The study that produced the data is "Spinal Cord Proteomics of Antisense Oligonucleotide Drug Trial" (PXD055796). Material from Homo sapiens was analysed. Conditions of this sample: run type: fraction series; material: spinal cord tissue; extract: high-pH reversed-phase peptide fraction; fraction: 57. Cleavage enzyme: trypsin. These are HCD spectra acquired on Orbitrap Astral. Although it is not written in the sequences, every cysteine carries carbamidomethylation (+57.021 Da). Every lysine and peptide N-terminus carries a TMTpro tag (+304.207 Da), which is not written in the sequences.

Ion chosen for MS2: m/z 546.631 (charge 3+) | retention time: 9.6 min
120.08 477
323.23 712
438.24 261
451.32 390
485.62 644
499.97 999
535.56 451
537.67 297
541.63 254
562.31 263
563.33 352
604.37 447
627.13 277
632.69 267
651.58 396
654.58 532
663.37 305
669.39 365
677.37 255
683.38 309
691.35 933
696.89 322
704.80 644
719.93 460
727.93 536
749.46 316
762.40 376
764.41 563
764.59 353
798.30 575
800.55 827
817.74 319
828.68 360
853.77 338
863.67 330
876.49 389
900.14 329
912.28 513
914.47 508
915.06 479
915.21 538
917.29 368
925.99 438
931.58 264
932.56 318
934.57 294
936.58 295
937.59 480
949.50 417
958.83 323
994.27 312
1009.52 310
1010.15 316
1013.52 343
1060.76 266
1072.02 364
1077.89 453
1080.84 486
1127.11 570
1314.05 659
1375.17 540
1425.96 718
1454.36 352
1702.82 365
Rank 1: QEEALAEFLQR (fairly confident, 90%)
Mods: only the fixed ones
Calculated monoisotopic mass: 1636.8745 Da
Intensity explained: 9%
Cleavages seen: 3 of 10
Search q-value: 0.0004
Protein match: Vacuolar protein sorting-associated protein 18 homolog (VPS18, Q9P253)
Explained peaks:
120.08 477 Imm-F
323.23 712 ?
438.24 261 ?
451.32 390 ?
485.62 644 ?
499.97 999 ?
535.56 451 ?
537.67 297 ?
541.63 254 ?
562.31 263 b_2
563.33 352 ?
604.37 447 ?
627.13 277 ?
632.69 267 ?
651.58 396 ?
654.58 532 ?
663.37 305 a_3
669.39 365 ?
677.37 255 ?
683.38 309 ?
691.35 933 b_3
696.89 322 ?
704.80 644 ?
719.93 460 ?
727.93 536 ?
749.46 316 ?
762.40 376 ?
764.41 563 ?
764.59 353 ?
798.30 575 ?
800.55 827 ?
817.74 319 ?
828.68 360 ?
853.77 338 ?
863.67 330 ?
876.49 389 y_7
900.14 329 ?
912.28 513 ?
914.47 508 ?
915.06 479 ?
915.21 538 ?
917.29 368 ?
925.99 438 ?
931.58 264 ?
932.56 318 ?
934.57 294 ?
936.58 295 ?
937.59 480 ?
949.50 417 ?
958.83 323 ?
994.27 312 ?
1009.52 310 ?
1010.15 316 ?
1013.52 343 ?
1060.76 266 ?
1072.02 364 ?
1077.89 453 ?
1080.84 486 ?
1127.11 570 ?
1314.05 659 ?
1375.17 540 ?
1425.96 718 ?
1454.36 352 ?
1702.82 365 ?